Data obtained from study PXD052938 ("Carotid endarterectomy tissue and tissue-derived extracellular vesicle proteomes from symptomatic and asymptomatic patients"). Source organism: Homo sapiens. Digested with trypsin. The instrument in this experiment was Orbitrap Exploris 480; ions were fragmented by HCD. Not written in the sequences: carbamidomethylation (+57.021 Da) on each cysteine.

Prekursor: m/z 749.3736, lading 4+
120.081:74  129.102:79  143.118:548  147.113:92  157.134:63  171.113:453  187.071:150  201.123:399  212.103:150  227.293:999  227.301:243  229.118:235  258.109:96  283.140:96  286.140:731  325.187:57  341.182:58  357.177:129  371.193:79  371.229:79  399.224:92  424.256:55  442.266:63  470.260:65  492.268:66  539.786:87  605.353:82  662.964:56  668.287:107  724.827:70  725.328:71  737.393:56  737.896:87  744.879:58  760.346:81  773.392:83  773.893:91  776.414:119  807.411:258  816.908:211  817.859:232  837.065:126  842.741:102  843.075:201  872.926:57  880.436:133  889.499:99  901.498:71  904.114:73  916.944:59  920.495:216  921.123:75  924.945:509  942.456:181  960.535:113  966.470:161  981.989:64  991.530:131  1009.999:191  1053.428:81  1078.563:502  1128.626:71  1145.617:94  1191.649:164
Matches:
1. VADALTNAVAHVDD[-18.0106]M[+15.9949]PNALSALSDLHAHK, tentative
2. VADALTNAVAHVD[-18.0106]DM[+15.9949]PNALSALSDLHAHK, tentative
Protein: Hemoglobin subunit alpha (HBA1, P69905)
Residues: 63-91
Annotation (top candidate):
120.081:74[n/a]  129.102:79[y1-18]  143.118:548[a2]  147.113:92[y1]  157.134:63[n/a]  171.113:453[b2]  187.071:150[n/a]  201.123:399[n/a]  212.103:150[n/a]  227.293:999[n/a]  227.301:243[n/a]  229.118:235[n/a]  258.109:96[internal ADA]  283.140:96[internal PNA]  286.140:731[b3]  325.187:57[n/a]  341.182:58[n/a]  357.177:129[b4]  371.193:79[internal ADAL]  371.229:79[n/a]  399.224:92[n/a]  424.256:55[n/a]  442.266:63[a5]  470.260:65[b5]  492.268:66[y4]  539.786:87[y10^2]  605.353:82[y5]  662.964:56[n/a]  668.287:107[n/a]  724.827:70[n/a]  725.328:71[n/a]  737.393:56[y14^2]  737.896:87[y14^2 M+1]  744.879:58[p-18^4]  760.346:81[n/a]  773.392:83[n/a]  773.893:91[n/a]  776.414:119[n/a]  807.411:258[y7]  816.908:211[n/a]  817.859:232[n/a]  837.065:126[n/a]  842.741:102[n/a]  843.075:201[n/a]  872.926:57[n/a]  880.436:133[n/a]  889.499:99[n/a]  901.498:71[n/a]  904.114:73[n/a]  916.944:59[n/a]  920.495:216[y8]  921.123:75[n/a]  924.945:509[n/a]  942.456:181[n/a]  960.535:113[n/a]  966.470:161[y18^2]  981.989:64[n/a]  991.530:131[y9]  1009.999:191[n/a]  1053.428:81[n/a]  1078.563:502[y10]  1128.626:71[n/a]  1145.617:94[n/a]  1191.649:164[y11]